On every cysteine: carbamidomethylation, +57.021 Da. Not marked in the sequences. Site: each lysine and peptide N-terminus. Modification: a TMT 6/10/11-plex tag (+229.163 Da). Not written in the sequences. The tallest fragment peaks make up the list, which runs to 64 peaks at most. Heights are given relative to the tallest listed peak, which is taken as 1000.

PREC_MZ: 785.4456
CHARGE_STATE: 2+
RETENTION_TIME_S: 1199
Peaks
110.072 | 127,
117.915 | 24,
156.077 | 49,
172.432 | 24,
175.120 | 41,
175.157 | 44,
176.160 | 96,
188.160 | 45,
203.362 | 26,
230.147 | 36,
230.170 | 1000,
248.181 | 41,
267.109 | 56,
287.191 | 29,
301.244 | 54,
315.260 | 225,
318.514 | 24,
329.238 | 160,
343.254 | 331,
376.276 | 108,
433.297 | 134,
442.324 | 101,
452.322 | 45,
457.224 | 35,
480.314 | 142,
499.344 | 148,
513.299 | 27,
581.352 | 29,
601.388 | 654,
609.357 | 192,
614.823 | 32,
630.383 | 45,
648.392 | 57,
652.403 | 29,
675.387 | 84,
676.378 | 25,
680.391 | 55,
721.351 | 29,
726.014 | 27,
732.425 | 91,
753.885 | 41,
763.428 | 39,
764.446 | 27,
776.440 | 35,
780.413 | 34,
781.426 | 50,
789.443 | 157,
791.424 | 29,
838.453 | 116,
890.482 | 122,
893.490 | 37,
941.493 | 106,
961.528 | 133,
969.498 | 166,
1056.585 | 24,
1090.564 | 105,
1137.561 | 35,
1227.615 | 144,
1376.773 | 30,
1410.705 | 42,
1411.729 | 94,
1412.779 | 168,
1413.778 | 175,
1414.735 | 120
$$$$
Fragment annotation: y1 +K 376.276, y2 +G 433.297, y4 +PA 601.388, y5 +M 732.425, y6 +G 789.443, y7 +T 890.482, y8 +A 961.528, y9 +E 1090.564, y10 +H 1227.615, b1 +I 343.254, b2 +H 480.314, b3 +E 609.357, b4 +A 680.391, b5 +T 781.426, b6 +G 838.453, b7 +M 969.498, b5-18 763.428, a1 315.260, a2 452.322, a3 581.352, precursor-18^2 776.440, int. HE 267.109, imm. H 110.072, whole tag 230.170
Candidate peptides:
1) IHEATGMPAGK, 0.99
Monoisotopic mass: 1568.8750 Da
Error: +1.0 ppm
Share of listed intensity explained: 65%
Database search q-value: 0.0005

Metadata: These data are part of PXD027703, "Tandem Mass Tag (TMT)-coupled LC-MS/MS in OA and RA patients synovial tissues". Origin (species): Homo sapiens. Sample conditions: run type: fraction series; material: synovial tissue; mixed groups: rheumatoid arthritis pools and osteoarthritis pools; extract: high pH reversed-phase peptide fraction. Proteins were cut into peptides with trypsin. Mass spectrometer Q Exactive, fragmentation HCD.